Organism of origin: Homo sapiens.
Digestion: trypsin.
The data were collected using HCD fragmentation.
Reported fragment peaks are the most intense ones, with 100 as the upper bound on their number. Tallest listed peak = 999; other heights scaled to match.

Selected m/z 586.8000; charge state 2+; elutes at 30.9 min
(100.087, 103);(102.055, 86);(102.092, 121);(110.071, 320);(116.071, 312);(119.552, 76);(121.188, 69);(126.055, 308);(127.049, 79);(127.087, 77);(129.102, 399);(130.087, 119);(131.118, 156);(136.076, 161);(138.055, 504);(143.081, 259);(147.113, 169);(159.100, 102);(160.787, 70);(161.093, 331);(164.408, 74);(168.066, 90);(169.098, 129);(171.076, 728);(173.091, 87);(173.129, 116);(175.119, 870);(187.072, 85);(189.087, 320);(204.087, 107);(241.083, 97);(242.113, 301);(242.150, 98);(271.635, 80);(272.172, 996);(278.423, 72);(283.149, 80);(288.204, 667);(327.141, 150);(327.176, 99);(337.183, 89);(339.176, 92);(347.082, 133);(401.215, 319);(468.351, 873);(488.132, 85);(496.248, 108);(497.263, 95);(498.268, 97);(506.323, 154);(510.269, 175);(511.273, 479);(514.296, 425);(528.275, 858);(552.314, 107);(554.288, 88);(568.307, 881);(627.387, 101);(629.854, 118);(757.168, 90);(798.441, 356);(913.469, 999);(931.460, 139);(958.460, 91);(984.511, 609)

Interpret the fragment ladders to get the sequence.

The neutral mass calculated from the precursor m/z 586.8000 and charge 2+ is 1171.585 Da.

y ladder, starting at 19.018 for water plus a proton, read from the C-terminus:
y1 175.119: +156.101 = R
y2 272.172: +97.053 = P
y3 401.215: +129.043 = E
y4 514.296: +113.081 = L/I
y5 627.387: +113.091 = L/I
y7 798.441: +171.054 = possibly G + N (order not shown)
y8 913.469: +115.028 = maybe D
y9 984.511: +71.042 = A
Between the last y ion and the whole peptide (MH+): 188.08 = possibly G + M, or S + T (order not shown)

Together the steps give [188.08 Da]A[115.028 Da][171.054 Da]LLEPR, with each open stretch written as its mass. L = Leu or Ile.

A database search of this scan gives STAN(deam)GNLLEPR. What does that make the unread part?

Gap 188.08 -> ST (188.080)
Gap 115.028 -> N(deam) (115.027)
Gap 171.054 -> GN (171.064)
The whole peptide comes to 1171.583 Da, against 1171.585 measured.

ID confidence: confident
Peak identities:
102.055,immonium E
161.093,a2
171.076,b2-H2O
175.119,y1
189.087,b2
242.113,b3-H2O
272.172,y2
401.215,y3
514.296,y4
627.387,y5
798.441,y7
913.469,y8
984.511,y9